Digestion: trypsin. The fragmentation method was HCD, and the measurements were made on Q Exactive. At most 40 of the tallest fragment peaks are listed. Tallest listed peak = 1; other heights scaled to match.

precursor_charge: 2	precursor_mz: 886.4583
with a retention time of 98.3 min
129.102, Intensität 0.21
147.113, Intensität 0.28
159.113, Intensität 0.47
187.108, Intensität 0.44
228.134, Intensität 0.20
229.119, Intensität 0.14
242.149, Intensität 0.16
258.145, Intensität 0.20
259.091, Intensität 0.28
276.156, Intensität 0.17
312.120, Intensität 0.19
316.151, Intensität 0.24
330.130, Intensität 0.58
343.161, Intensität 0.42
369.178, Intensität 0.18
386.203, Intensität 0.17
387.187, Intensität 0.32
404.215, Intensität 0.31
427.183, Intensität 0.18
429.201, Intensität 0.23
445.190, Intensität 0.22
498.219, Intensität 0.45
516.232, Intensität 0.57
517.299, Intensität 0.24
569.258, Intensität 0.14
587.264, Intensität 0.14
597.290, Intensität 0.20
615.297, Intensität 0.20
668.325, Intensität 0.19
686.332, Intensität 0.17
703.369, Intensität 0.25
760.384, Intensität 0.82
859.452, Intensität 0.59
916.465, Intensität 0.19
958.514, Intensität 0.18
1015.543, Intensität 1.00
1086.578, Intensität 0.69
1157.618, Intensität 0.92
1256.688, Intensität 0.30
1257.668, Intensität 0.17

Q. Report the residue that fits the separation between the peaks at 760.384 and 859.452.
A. The spacing comes out at 99.068. That corresponds to valine (V), residue mass 99.068.

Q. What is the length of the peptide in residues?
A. The peptide is 18 residues long.

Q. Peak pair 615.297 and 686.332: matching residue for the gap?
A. Observed difference: 71.035. Matching residue: alanine (A). Residue mass: 71.037.

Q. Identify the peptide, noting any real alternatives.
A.
#1 SVEEAVAAGVVGGEIQEK [very high, 99%]

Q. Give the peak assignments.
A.
y10+: 1015.543
y12+: 1157.618
y7+: 760.384
y11+: 1086.578
y8+: 859.452
internal EEA: 330.130
b5+: 516.232
a2+: 159.113
b5-H2O+: 498.219
b2+: 187.108
internal VGGE: 343.161
y3-NH3+: 387.187
y3+: 404.215
y13+: 1256.688
internal EE: 259.091
y1+: 147.113
y6+: 703.369
b3+: 316.151
y4+: 517.299
internal VEEA: 429.201
b4+: 445.190
y1-H2O+: 129.102
y2-H2O+: 258.145
b6-H2O+: 597.290
internal AGV: 228.134
b6+: 615.297
b7-H2O+: 668.325
internal EEA-H2O: 312.120
b4-H2O+: 427.183
y9+: 958.514
b7+: 686.332
y3-H2O+: 386.203
y2+: 276.156
internal IQ: 242.149
internal VE: 229.119

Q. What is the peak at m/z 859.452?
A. The peak at m/z 859.452 comes from y8+, that is, the last 8 residues (VGGEIQEK), charge 1+.

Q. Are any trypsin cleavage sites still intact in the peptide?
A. There are none.

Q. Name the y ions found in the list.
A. y1, y2, y3, y4, y6, y7, y8, y9, y10, y11, y12 and y13.